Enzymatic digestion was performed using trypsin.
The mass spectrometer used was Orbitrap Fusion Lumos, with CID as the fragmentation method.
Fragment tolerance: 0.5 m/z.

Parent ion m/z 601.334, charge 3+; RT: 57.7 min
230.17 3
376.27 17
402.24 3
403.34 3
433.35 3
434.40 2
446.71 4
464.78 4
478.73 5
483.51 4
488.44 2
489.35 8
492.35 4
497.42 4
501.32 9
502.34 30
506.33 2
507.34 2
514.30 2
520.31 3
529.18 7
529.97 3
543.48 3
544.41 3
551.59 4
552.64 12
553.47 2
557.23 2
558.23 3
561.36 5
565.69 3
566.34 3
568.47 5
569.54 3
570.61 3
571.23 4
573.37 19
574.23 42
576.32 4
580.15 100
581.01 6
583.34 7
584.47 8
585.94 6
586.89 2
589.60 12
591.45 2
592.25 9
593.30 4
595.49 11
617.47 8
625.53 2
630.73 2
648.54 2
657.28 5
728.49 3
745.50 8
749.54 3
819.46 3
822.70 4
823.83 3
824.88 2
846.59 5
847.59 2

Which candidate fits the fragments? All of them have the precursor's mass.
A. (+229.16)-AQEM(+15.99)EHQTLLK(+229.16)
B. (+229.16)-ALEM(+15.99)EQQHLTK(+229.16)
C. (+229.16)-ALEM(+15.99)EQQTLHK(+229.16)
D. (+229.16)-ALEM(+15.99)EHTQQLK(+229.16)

The answer is D. Matched b and y ions by option: 4 for A, 6 for B, 6 for C and 14 for D.

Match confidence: confident, 99%
What each peak is: 376.27 y1; 489.35 y2; 617.47 y3; 745.50 y4; 846.59 y5; 492.35 y6(2+); 501.32 y10(3+); 819.46 b5; 478.73 b6(2+); 728.49 y4-NH3; 584.47 b8-H2O(2+); 595.49 precursor-H2O(3+); 847.59 y5+i